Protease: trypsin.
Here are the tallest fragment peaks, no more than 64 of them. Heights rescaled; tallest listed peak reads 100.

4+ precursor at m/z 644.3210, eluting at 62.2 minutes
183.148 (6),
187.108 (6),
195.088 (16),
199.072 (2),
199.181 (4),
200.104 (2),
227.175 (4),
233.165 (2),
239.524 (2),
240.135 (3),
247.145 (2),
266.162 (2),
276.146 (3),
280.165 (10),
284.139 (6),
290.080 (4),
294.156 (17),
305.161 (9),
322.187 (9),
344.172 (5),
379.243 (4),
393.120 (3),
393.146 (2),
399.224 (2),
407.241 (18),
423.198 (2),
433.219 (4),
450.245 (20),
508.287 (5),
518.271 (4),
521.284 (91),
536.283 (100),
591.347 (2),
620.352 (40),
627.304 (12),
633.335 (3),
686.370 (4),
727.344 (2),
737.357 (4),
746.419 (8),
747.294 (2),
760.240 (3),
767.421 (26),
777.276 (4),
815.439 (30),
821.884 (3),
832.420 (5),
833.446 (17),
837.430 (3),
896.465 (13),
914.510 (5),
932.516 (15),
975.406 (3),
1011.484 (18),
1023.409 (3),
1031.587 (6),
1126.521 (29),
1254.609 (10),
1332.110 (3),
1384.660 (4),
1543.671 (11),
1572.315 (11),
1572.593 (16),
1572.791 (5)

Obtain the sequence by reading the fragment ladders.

Precursor m/z = 644.3210, charge = 4+, neutral mass = 2573.255 Da.

y series, reading in from the C-terminus, initial value water plus a proton (19.018):
y2 322.187: +303.169 = possibly F + R (order not shown)
y3 450.245: +128.058 = Q
y4 521.284: +71.039 = A
y5 620.352: +99.068 = V
y6 767.421: +147.069 = F
y7 896.465: +129.044 = E
y8 1011.484: +115.019 = D
y9 1126.521: +115.037 = D
y10 1254.609: +128.088 = K
y12 1543.671: +289.062 = possibly C(+57.02) + E (order not shown)
Last y -> MH+ (whole peptide): 1030.59 = an unassigned stretch

Beginning at a proton (1.007), read the b ions from the N-terminus:
b2 195.088: +194.081 = possibly G + H (order not shown)
b3 294.156: +99.068 = V
b4 407.241: +113.085 = L/I
b5 536.283: +129.042 = E
b6 633.335: +97.052 = P
b7 746.419: +113.084 = L/I
b8 833.446: +87.027 = S
b9 932.516: +99.070 = V
b10 1031.587: +99.071 = V

From these steps alone: {194.081}VLEPLSVV{289.062}KDDEFVAQ{303.169}. Leu and Ile weigh the same, so both are written L.

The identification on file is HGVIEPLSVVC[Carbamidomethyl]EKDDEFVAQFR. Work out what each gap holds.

194.081 = HG (calculated 194.080)
289.062 = C[Carbamidomethyl]E (calculated 289.073)
303.169 = FR (calculated 303.170)
Its calculated mass is 2573.258 Da, and the precursor gives 2573.255.

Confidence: very high, 99%
Labelled peaks: 536.283 -> b5, 521.284 -> y4, 620.352 -> y5, 815.439 -> b8-H2O, 1126.521 -> y9, 767.421 -> y6, 450.245 -> y3, 407.241 -> b4, 1011.484 -> y8, 833.446 -> b8, 294.156 -> b3, 195.088 -> b2, 932.516 -> b9, 896.465 -> y7, 1543.671 -> y12, 1254.609 -> y10, 305.161 -> y2-NH3, 322.187 -> y2, 746.419 -> b7, 1031.587 -> b10, 187.108 -> internal SV, 914.510 -> b9-H2O, 508.287 -> a5, 290.080 -> internal C[Carbamidomethyl]E, 518.271 -> b5-H2O, 379.243 -> a4, 433.219 -> y3-NH3, 276.146 -> b3-H2O, 821.884 -> y13^2, 633.335 -> b6, 200.104 -> internal AQ, 399.224 -> internal GVIE, 247.145 -> internal FV, 266.162 -> a3